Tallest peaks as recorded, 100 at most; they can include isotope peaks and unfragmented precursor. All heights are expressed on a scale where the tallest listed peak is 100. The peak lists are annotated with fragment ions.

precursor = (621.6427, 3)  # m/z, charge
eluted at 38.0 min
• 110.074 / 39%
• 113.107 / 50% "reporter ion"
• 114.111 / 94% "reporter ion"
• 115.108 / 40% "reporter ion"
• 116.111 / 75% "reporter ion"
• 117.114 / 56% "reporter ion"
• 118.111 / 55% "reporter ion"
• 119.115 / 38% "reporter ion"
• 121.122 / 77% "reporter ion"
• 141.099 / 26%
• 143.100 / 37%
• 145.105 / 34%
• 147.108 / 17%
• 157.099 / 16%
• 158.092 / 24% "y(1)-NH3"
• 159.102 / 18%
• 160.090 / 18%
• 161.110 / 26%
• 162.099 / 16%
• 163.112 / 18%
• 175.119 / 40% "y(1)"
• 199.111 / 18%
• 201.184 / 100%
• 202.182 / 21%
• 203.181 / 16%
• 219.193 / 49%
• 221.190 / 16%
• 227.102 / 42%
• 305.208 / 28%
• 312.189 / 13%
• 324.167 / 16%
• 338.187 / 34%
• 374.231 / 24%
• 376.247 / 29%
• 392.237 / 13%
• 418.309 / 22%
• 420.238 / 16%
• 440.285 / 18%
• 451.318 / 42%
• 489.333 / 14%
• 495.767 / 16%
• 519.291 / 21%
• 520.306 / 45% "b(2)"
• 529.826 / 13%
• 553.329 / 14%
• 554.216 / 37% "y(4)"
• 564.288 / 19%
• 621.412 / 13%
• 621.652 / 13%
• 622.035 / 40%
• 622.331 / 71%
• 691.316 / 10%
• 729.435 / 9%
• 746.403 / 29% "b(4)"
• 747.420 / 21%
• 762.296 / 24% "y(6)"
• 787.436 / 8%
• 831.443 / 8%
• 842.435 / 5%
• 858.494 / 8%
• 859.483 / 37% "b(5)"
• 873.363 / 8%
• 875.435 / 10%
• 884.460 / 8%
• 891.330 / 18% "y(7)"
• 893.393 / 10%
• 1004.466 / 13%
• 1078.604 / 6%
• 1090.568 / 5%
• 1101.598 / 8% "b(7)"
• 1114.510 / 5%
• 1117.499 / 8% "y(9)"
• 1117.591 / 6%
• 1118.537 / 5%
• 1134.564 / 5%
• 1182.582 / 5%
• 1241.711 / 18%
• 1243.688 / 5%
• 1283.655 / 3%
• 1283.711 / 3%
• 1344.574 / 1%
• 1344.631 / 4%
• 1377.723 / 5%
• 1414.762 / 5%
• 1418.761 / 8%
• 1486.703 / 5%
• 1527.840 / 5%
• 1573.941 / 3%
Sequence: (+304.21)-SQPELIEAHTC(+45.99)ER
Posterior probability: 99%
Elemental formula: C70[13C]7H127N22[15N]O26S2
Explained intensity: 38%
Bond coverage: 7 of 12
Source protein: Tubulin-specific chaperone D (TBCD, Q9BTW9)
Protein's organism: Homo sapiens
Neutral mass: 1861.906 Da

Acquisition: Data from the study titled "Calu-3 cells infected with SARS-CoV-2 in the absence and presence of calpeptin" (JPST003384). Sample species: Homo sapiens. Recorded for this sample: strain: Calu-3; material: cells. The peptides result from digestion with trypsin. Instrument: TripleTOF 5600.